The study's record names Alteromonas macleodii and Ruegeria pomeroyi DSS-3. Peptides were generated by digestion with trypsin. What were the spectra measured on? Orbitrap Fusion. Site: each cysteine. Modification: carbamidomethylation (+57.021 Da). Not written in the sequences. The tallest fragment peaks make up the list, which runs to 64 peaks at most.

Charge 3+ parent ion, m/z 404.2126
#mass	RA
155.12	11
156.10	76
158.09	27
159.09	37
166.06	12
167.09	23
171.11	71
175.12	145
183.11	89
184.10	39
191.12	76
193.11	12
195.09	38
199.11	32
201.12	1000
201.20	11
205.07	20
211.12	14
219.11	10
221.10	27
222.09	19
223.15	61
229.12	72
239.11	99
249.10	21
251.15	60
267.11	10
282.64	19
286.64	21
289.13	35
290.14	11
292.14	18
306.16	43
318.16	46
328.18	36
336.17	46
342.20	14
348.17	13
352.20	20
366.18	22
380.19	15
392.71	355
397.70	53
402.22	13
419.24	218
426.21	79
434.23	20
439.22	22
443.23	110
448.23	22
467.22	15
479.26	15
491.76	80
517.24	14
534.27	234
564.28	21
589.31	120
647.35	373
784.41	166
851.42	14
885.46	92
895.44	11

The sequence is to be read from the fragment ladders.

The precursor's neutral mass is 1209.616 Da, given m/z 404.2126 and charge 3+.

y series, reading in from the C-terminus, initial value water plus a proton (19.018):
y1 175.12: +156.10 = R
y2 306.16: +131.04 = M
y3 419.24: +113.08 = L/I
y4 534.27: +115.03 = D
y5 647.35: +113.08 = L/I
y6 784.41: +137.06 = H
y7 885.46: +101.05 = T
Between the last y ion and the whole peptide (MH+): 325.16 = unidentified residues

b series, N-terminal residue first, counted from a proton (1.007):
b2 229.12: +228.11 = a gap that fits D + L/I, or E + V, or M + P (order open)
b ion 564.28: +335.16 = unidentified residues

Across the two ladders, b 229.12 to the complement of y 885.46: 97.05 = P

Partial sequence: [gap 228.11]PTHLDLMR. L is written for L/I.

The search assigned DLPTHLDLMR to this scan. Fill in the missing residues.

228.11 Da is DL, whose residues add up to 228.111.
Calculated mass 1209.618 Da; observed 1209.616 Da.

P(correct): 0.99
Annotation: 175.12: y1, 306.16: y2, 419.24: y3, 534.27: y4, 647.35: y5, 784.41: y6, 392.71: y6²⁺, 885.46: y7, 443.23: y7²⁺, 491.76: y8²⁺, 328.18: y8³⁺, 229.12: b2, 564.28: b5, 282.64: b5²⁺, 158.09: y1-NH3, 289.13: y2-NH3, 402.22: y3-NH3, 517.24: y4-NH3, 434.23: y7-H2O²⁺, 201.12: a2, 171.11: internal-PT-CO, 199.11: internal-PT, 211.12: internal-TH-CO, 221.10: internal-TH-H2O, 223.15: internal-HL-CO, 239.11: internal-TH, 251.15: internal-HL, 318.16: internal-PTH-H2O, 336.17: internal-PTH, 342.20: internal-LDL, 352.20: internal-THL, 366.18: internal-HLD, 467.22: internal-THLD, 479.26: internal-HLDL